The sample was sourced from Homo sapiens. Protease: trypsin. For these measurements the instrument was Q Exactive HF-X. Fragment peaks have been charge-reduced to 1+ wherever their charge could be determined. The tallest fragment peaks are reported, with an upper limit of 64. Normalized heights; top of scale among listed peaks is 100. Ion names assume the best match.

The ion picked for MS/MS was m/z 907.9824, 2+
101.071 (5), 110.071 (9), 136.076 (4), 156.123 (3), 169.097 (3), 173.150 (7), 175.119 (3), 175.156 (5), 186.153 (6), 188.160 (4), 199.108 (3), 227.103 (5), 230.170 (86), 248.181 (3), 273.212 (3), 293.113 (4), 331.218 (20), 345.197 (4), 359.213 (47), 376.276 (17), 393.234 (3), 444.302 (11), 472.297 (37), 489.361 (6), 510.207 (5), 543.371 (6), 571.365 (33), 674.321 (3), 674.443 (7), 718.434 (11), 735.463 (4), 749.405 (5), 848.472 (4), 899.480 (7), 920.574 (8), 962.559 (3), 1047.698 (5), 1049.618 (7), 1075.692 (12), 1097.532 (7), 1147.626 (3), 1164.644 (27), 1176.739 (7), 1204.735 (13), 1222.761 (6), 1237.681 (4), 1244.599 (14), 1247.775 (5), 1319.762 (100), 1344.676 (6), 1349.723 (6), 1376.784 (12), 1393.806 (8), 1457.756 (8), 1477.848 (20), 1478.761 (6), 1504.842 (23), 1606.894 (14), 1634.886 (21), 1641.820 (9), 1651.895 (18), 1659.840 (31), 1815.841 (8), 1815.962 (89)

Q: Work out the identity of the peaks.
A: y7+ = 1097.53 | y8+ = 1244.60 | b1+ = 359.21 | b2+ = 472.30 | b3+ = 571.37 | b4+ = 718.43 | b5+ = 1075.69 | b6+ = 1204.74 | b7+ = 1319.76 | b8+ = 1376.78 | b9+ = 1504.84 | y2-H2O+ = 293.11 | a1+ = 331.22 | a2+ = 444.30 | a3+ = 543.37 | a5+ = 1047.70 | a6+ = 1176.74 | FK(+229.16)ED internal = 749.41 | Q immonium = 101.07 | Y immonium = 136.08 | cleaved tag = 230.17

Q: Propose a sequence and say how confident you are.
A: (+229.16)-ELVFK(+229.16)EDGQEY
Certainty: 0.99

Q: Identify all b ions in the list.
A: b1, b2, b3, b4, b5, b6, b7, b8 and b9.

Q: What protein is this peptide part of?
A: Eukaryotic translation initiation factor 1A, Y-chromosomal (EIF1AY, O14602), residues 25 to 35; it is shared, with other genes numbering 1.

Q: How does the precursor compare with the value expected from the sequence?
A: The calculated value is m/z 907.9825, and the resulting error is -0.1 ppm.

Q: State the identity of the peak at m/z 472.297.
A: The annotation at m/z 472.297 is b2+, which stands for the first 2 residues (EL), charge 1+.